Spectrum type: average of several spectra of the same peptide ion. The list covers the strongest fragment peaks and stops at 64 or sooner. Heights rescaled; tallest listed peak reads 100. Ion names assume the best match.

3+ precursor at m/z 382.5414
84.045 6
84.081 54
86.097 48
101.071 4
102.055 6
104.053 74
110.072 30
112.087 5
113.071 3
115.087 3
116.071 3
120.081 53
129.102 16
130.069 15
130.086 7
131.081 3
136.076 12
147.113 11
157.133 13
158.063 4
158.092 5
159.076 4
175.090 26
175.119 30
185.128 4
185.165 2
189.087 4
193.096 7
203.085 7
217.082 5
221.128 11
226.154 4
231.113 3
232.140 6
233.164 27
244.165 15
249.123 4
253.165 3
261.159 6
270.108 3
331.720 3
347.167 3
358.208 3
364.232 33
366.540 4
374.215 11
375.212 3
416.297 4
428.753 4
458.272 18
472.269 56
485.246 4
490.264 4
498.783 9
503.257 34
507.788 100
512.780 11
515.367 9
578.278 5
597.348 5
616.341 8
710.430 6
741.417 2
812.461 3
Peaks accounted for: 175.119 -> y1 +R | 458.272 -> y4 +PSV | 364.232 -> y6²⁺ +LR | 428.753 -> y7²⁺ +E | 472.269 -> y8²⁺ +S | 507.788 -> y9²⁺ +A | 203.085 -> b2 +MA | 158.092 -> y1-NH3 | 221.128 -> y4-NH3²⁺ | 597.348 -> y5-NH3 | 710.430 -> y6-NH3 | 498.783 -> y9-H2O²⁺ | 175.090 -> a2 | 131.081 -> int. AS-CO | 159.076 -> int. AS | 189.087 -> int. SE-CO | 217.082 -> int. SE | 84.045 -> imm(E-H2O) | 86.097 -> imm(L/I) | 102.055 -> imm(E) | 104.053 -> imm(M) | 112.087 -> imm(R-NH3)
Putative peptide: MASELRPSVR
Estimated confidence: 99%
Molecular formula: C47H84N16O15S | Calculated monoisotopic mass: 1144.6023 Da

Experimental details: Organism: Escherichia coli. Dissociation method: HCD.